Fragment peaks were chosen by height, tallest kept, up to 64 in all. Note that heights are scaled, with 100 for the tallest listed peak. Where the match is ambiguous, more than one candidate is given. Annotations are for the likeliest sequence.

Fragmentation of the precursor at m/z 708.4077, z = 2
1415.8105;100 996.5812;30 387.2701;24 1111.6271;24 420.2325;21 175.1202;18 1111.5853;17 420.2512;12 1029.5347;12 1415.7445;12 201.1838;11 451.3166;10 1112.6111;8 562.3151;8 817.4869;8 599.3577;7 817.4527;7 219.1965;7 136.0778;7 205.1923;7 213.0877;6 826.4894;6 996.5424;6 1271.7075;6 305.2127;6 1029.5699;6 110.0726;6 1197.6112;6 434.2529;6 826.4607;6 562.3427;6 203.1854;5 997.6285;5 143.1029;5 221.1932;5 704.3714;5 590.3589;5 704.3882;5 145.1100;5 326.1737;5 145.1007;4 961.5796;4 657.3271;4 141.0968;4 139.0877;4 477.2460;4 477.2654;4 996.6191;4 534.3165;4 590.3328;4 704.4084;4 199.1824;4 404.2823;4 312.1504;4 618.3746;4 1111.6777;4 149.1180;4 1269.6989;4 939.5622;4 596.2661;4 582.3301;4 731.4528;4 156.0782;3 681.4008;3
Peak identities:
175.12: y1+
305.21: intact tag
326.17: int. LPD
387.27: y3+
420.23: b1+
477.27: b2+
562.34: a3+
582.33: y5-NH3+
599.36: y5+
704.39: b5+
817.49: b6+
826.49: y8+
939.56: y9+
996.58: y10+
1029.53: b8+
1415.81: precursor+
Leading candidate: (+304.21)-DGLGGLPDIVR, confident
Elemental formula: C55[13C]7H106N17[15N]O19 | Calculated monoisotopic mass: 1414.8087 Da | Mass error: -5.5 ppm | Matched intensity: 47% | Bonds covered: 7 of 10 | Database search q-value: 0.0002 | Protein: Triosephosphate isomerase (USP5, A0ABI7XRR2) | Observed mass: 1414.801 Da | Order not shown by the fragments: P7-D8, I9-V10

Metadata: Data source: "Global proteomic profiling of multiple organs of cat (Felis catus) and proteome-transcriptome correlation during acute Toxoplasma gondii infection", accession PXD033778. Sampled organism(s): Felis catus. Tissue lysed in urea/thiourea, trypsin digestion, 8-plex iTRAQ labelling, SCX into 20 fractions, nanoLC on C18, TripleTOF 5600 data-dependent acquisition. Sample conditions: time: 7 days post-infection. Enzyme: trypsin. What were the spectra measured on? TripleTOF 5600.